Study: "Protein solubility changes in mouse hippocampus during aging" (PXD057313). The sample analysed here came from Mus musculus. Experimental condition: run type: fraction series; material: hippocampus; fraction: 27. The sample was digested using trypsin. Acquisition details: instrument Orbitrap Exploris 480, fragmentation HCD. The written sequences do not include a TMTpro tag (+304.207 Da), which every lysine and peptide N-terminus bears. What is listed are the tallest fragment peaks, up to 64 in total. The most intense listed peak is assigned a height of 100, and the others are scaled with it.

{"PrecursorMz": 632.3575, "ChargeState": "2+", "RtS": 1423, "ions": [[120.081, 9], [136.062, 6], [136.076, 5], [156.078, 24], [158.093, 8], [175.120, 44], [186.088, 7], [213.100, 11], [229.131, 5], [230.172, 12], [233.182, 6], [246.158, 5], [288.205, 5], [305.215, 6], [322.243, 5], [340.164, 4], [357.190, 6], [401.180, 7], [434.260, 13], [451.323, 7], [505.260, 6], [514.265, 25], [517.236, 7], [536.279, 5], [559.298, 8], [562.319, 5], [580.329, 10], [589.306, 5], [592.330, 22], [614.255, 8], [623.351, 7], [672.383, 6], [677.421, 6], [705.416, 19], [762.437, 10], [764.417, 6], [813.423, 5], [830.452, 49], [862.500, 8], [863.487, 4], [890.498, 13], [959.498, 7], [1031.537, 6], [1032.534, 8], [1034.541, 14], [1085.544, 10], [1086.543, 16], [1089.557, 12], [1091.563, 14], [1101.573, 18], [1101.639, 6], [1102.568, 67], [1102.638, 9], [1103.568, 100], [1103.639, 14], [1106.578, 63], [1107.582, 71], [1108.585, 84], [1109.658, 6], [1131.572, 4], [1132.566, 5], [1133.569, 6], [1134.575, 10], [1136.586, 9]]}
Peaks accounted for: 175.12 is y1 | 246.16 is y2 | 559.30 is y5 | 672.38 is y6 | 830.45 is y8 | 434.26 is b1 | 592.33 is b3 | 705.42 is b4 | 762.44 is b5 | 890.50 is b6 | 158.09 is y1-17 | 229.13 is y2-17 | 357.19 is y3-17 | 813.42 is y8-17 | 677.42 is a4 | 862.50 is a6 | 623.35 is p-18^2 | 305.22 is whole tag
Call: EGTLGQQAR
Conf.: very high
Competing matches: none found
Mods: only the fixed ones
Molecular formula: C46[13C]7H91N15[15N]2O18
Intensity explained: 24%
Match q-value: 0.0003
From protein: FHF complex subunit HOOK-interacting protein 1B (Fhip1b, Q3U2I3)
Residues: 223-231
Precursor neutral mass: 1262.700 Da